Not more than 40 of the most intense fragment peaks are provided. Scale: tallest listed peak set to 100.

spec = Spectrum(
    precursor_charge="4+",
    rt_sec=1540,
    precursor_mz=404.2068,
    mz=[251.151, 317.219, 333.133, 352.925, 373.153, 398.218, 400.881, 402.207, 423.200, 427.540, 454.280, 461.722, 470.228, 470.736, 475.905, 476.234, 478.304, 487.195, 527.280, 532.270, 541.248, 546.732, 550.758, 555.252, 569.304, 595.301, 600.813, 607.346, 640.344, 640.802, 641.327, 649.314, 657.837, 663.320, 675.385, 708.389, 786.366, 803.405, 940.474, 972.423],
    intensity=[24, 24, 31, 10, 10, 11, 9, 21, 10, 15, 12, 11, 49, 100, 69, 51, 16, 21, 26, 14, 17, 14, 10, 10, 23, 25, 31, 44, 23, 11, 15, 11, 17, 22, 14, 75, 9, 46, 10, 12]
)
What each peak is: 317.219 y3 +VAK; 454.280 y4 +H; 569.304 y5 +D; 640.344 y6 +A; 803.405 y7 +Y; 402.207 y7(2+); 940.474 y8 +H; 470.736 y8(2+); 527.280 y9(2+) +L; 600.813 y10(2+) +F; 400.881 y10(3+); 657.837 y11(2+) +N; 649.314 b11(2+); 398.218 internal-FLH; 423.200 internal-ADHV; 487.195 internal-HYAD
Sequence: GLENFLHYADHVAK
Reliability: 99%
Competing matches: none found
Mods: none
Formula: C74H108N20O21
Monoisotopic mass: 1612.7998 Da
Error: -1.0 ppm
Backbone bonds with an ion: 9 of 13
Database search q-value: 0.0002
Protein: Peptidase, M16 (Pitrilysin) family (MXAN_1141, Q1DD72)
Observed mass: 1612.798 Da
Order not shown by the fragments: G1-E3, V12-K14

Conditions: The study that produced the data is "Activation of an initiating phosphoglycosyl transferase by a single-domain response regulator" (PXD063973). Sample origin: Myxococcus xanthus DK 1622. Sample conditions: strain: DK1622 background; material: cells. Digestion protease: trypsin. Instrument: Orbitrap Exploris 480 (fragmentation by HCD).